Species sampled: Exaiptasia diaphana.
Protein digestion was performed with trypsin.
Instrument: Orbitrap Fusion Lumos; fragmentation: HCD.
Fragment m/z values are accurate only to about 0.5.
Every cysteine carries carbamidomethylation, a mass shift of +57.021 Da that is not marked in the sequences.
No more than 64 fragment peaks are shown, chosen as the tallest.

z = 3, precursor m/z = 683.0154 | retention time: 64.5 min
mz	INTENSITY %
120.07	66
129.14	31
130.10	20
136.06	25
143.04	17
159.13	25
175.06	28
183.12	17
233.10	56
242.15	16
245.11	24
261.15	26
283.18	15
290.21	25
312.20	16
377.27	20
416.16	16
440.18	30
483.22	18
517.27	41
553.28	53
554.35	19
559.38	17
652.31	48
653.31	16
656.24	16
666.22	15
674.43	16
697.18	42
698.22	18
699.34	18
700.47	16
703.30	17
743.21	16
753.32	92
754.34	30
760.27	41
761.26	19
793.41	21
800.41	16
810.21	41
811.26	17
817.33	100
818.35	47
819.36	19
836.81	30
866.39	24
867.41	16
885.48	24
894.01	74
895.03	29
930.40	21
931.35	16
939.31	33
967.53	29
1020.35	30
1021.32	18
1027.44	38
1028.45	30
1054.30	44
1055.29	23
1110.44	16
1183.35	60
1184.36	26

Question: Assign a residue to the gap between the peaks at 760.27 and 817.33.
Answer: Gap of 57.06 observed, consistent with residue mass 57.02 for glycine (G).

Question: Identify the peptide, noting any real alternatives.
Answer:
#1 LFNSGEKDEPLGGWTIQR, near certain, 99%

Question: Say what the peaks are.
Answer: 120.07 is immonium F, 159.13 is immonium W, 175.06 is y1, 233.10 is a2, 261.15 is b2, 416.16 is y3, 517.27 is y4, 559.38 is b10^2+, 703.30 is y5, 760.27 is y6, 761.26 is y6 iso1, 793.41 is y14^2+, 817.33 is y7, 818.35 is y7 iso1, 836.81 is y15^2+, 894.01 is y16^2+, 930.40 is y8, 967.53 is y17^2+, 1020.35 is b9, 1021.32 is b9 iso1, 1027.44 is y9, 1028.45 is y9 iso1

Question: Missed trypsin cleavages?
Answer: 1: after K7.

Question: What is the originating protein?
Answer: Lamin (A0A913XHC1), residues 454 to 471.

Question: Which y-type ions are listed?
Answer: y1, y3, y4, y5, y6, y7, y8, y9, y14, y15, y16 and y17.

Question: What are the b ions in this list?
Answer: b2, b9 and b10.